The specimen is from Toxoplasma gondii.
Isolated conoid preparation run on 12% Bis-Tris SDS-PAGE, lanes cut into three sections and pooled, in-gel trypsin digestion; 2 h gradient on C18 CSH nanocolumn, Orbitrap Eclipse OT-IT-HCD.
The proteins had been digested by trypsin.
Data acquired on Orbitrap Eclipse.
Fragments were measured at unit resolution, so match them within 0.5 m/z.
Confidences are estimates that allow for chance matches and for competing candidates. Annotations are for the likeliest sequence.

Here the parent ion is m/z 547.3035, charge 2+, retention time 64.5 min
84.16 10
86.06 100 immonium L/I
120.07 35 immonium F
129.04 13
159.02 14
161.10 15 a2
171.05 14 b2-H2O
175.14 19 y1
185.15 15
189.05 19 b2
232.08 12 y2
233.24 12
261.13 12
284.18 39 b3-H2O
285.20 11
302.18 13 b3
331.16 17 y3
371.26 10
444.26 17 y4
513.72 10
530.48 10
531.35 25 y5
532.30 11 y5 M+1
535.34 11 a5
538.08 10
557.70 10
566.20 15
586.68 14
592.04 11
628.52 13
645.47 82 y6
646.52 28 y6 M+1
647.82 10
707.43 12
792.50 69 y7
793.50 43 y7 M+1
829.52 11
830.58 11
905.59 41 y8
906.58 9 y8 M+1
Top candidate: STLFNSLVGR (firm, 99%)
Chemical formula: C48H80N14O15 | Theoretical neutral mass: 1092.5928 Da | Bond coverage: 8 of 9 | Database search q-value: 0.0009 | Neutral mass: 1092.592 Da | Order not shown by the fragments: S1-T2